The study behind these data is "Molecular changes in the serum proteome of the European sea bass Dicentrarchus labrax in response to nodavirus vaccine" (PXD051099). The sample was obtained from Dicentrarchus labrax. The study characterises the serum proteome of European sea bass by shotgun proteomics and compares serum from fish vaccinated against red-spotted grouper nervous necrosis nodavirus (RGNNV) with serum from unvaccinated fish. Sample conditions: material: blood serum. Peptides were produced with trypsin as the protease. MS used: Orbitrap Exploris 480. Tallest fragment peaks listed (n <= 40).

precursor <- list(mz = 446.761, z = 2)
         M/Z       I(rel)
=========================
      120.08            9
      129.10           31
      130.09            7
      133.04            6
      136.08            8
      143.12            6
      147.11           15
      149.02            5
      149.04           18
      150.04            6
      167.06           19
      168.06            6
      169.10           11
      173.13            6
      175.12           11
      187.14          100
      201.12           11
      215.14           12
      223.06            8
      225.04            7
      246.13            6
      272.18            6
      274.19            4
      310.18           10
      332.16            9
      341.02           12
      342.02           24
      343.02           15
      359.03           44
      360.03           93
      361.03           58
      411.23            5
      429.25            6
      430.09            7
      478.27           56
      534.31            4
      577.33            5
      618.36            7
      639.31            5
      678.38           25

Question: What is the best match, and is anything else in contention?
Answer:
1. TITVPAYK (99%)

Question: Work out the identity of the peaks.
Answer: 129.10 = y1-H2O+; 130.09 = y1-NH3+; 136.08 = immonium Y; 147.11 = y1+; 187.14 = a2+; 215.14 = b2+; 310.18 = y2+; 332.16 = internal-PAY; 478.27 = y4+; 577.33 = y5+; 678.38 = y6+

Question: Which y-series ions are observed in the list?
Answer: y1, y2, y4, y5 and y6.